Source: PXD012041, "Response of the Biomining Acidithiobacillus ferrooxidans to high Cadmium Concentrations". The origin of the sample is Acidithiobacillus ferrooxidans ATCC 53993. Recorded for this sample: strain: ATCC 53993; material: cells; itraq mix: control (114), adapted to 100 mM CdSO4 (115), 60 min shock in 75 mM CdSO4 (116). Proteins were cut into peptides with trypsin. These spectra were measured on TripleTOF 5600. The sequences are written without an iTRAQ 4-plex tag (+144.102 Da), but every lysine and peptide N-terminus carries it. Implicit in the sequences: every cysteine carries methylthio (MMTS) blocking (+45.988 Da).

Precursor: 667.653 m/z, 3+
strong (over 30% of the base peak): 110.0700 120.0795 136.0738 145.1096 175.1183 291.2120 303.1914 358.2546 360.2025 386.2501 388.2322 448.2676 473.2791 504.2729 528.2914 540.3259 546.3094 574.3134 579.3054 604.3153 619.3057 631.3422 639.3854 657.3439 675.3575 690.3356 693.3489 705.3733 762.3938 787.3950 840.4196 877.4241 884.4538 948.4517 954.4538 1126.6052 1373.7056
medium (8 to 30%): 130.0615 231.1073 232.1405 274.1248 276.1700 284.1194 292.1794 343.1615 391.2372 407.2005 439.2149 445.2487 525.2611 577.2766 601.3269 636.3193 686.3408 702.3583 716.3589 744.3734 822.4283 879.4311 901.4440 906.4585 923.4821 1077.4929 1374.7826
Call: FVGMNFNYPPADVETR, 0.99
Modifications: only the fixed ones
Formula: C88[13C]3H133N22[15N]O26S
Monoisotopic mass: 1999.9584 Da
Explained intensity: 29%
Bonds covered: 13 of 15
Protein's organism: Acidithiobacillus ferrooxidans
Neutral mass: 1999.937 Da
Labelled peaks: 120.08 F immonium; 136.07 Y immonium; 145.11 cleaved tag; 175.12 y1; 276.17 y2; 292.18 b1; 448.27 b3; 504.27 y4; 579.31 b4; 619.31 y5; 690.34 y6; 693.35 b5; 787.40 y7; 840.42 b6; 884.45 y8; 954.45 b7
Another precursor seems to contribute: SVGWTFTEADGTMLGQR [z=3] - 388.23 b3; 574.31 b4; 675.36 b5; 705.37 y6; 762.39 y7; 822.43 b6; 877.42 y8; 948.45 y9; 1077.49 y10